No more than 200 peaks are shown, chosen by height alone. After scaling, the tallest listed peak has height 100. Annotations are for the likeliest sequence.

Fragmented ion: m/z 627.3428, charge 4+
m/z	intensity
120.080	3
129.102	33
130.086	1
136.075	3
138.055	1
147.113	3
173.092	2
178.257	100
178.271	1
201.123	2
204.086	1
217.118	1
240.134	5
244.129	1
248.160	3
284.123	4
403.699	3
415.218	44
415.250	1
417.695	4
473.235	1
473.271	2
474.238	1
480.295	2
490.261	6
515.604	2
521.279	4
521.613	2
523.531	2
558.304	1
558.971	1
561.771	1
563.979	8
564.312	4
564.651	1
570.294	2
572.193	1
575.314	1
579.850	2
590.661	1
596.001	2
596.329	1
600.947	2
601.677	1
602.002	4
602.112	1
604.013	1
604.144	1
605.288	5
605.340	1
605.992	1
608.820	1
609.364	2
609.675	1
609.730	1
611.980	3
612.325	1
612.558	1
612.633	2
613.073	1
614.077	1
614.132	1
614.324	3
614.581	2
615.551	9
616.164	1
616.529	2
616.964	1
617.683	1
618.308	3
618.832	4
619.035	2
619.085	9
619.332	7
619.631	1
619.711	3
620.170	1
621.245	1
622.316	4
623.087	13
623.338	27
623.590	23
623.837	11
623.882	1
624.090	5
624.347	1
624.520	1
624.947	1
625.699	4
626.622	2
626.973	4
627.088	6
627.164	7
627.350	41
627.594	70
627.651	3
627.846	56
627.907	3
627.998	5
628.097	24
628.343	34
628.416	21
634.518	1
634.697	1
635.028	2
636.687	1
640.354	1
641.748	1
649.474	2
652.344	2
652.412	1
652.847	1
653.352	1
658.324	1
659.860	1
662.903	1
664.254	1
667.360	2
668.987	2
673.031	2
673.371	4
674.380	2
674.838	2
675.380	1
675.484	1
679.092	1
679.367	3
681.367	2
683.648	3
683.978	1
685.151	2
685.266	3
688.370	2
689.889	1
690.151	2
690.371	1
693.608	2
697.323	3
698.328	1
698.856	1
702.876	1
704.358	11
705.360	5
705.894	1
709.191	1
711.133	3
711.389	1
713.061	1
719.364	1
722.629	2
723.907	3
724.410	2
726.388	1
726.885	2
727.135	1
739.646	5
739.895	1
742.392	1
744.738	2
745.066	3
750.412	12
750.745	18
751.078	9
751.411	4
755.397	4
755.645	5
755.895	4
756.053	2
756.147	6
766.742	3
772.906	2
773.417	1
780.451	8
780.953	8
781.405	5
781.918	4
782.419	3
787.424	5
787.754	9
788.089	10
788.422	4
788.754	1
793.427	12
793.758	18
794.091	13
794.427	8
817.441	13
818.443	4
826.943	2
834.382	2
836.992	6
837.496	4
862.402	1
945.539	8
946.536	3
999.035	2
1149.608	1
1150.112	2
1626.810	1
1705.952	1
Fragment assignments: y1 = 147.113 | y2 = 248.160 | y4 = 490.261 | y5 = 605.288 | y6 = 704.358 | y7 = 817.441 | y8 = 945.539 | y8^2 = 473.271 | y11^2 = 659.860 | y12^2 = 723.907 | y13^2 = 780.451 | y14^2 = 836.992 | y15^3 = 604.013 | y20^3 = 750.412 | y21^3 = 793.427 | b7 = 697.323 | b8 = 834.382 | b8^2 = 417.695 | b9^2 = 474.238 | b14^2 = 781.405 | b14^3 = 521.279 | b15^3 = 563.979 | b16^3 = 601.677 | b17^3 = 634.697 | b18^3 = 673.031 | b21^3 = 787.424 | y1-H2O = 129.102 | y1-NH3 = 130.086 | y3-NH3^2 = 173.092 | y4-NH3 = 473.235 | b2-H2O = 240.134 | b14-NH3^2 = 772.906 | p-NH3^4 = 623.087 | b14^3 iso1 = 521.613 | b15^3 iso1 = 564.312 | b15^3 iso2 = 564.651 | p-NH3^4 iso1 = 623.338 | p-NH3^4 iso2 = 623.590 | p-NH3^4 iso3 = 623.837 | b17^3 iso1 = 635.028 | b18^3 iso1 = 673.371 | b7 iso1 = 698.328 | y6 iso1 = 705.360 | y12^2 iso1 = 724.410 | y20^3 iso1 = 750.745 | y20^3 iso2 = 751.078 | y20^3 iso3 = 751.411 | y13^2 iso1 = 780.953 | b21^3 iso1 = 787.754 | b21^3 iso2 = 788.089 | b21^3 iso3 = 788.422 | y21^3 iso1 = 793.758 | y21^3 iso2 = 794.091 | y21^3 iso3 = 794.427 | y7 iso1 = 818.443 | y14^2 iso1 = 837.496 | y8 iso1 = 946.536
Top hit: KEGGPNNHLLKNMKKIVDQNTK 0.99
Modified residues: none | Theoretical neutral mass: 2505.3486 Da | Bonds covered: 14 of 21 | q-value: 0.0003 | From protein: Carboxypeptidase E (CPE, P16870) | Protein's organism: Homo sapiens | Measured neutral mass: 2505.342 Da

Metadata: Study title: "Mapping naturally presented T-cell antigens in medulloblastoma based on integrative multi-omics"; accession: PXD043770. The origin of the sample is Homo sapiens. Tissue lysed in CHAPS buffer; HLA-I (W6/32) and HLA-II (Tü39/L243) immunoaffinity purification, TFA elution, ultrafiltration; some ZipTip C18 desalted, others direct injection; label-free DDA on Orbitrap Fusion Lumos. Sample details: material: brain tumor tissue; clinical group: medulloblastoma; extract: HLA class II immunoprecipitation (Tü39 and L243). Peptides analyzed as is, no protease digest. How were the spectra acquired? On Orbitrap Fusion Lumos, using HCD.